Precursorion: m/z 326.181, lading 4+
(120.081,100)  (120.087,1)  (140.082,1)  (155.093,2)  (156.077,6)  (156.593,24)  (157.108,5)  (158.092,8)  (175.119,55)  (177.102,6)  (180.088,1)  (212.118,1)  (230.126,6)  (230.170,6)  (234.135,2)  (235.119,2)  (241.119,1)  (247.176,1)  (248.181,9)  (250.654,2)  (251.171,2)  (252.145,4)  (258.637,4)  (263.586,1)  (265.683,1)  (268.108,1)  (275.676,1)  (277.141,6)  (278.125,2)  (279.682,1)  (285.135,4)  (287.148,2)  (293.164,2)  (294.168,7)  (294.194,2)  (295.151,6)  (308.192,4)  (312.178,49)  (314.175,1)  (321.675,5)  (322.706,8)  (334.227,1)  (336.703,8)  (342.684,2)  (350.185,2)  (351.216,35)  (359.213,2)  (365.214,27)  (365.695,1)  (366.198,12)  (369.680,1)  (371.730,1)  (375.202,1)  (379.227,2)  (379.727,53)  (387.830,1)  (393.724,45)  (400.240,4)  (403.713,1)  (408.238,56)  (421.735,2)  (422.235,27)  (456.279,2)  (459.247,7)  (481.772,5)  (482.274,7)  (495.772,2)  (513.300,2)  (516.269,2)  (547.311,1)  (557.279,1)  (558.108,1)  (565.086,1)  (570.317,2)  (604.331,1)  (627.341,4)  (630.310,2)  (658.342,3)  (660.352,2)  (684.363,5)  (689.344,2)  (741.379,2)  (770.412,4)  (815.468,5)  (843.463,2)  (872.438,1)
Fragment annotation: y1 +R at 175.119; y2 +H at 312.178; y2++ at 156.593; y3 +F at 459.247; y3++ at 230.126; y4 +G at 516.269; y4++ at 258.637; y5++ +G at 287.148; y6 +G at 630.310; b2++ +(tmt)-SR(me2) at 251.171; b3++ +G at 279.682; b4++ +G at 308.192; b5++ +G at 336.703; b6++ +G at 365.214; b7++ +G at 393.724; b8 +G at 843.463; b8++ at 422.235; b9++ +F at 495.772; y1-H2O at 157.108; y1-NH3 at 158.092; y2-H2O at 294.168; y2-NH3 at 295.151; a8 at 815.468; precursor-H2O++++ at 321.675; int FH at 285.135; immonium F at 120.081; intact tag at 230.170
Peptide: (tmt)-SR(me2)GGGGGGFHR, moderate, 80%
Precursor neutral mass: 1300.695 Da

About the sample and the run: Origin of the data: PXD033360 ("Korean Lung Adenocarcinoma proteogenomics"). The sample originates from Homo sapiens. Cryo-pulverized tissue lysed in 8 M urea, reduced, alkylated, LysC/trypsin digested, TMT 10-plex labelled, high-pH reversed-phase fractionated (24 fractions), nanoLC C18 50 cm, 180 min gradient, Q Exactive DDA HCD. Sample conditions: material: lung tissue; clinical group: never-smoker lung adenocarcinoma without EGFR or ALK alteration; extract: tryptic peptides, high-pH reversed-phase fraction, global proteome; fraction: 8. enzyme=trypsin. Instrument used: Q Exactive. Fragmentation used: HCD.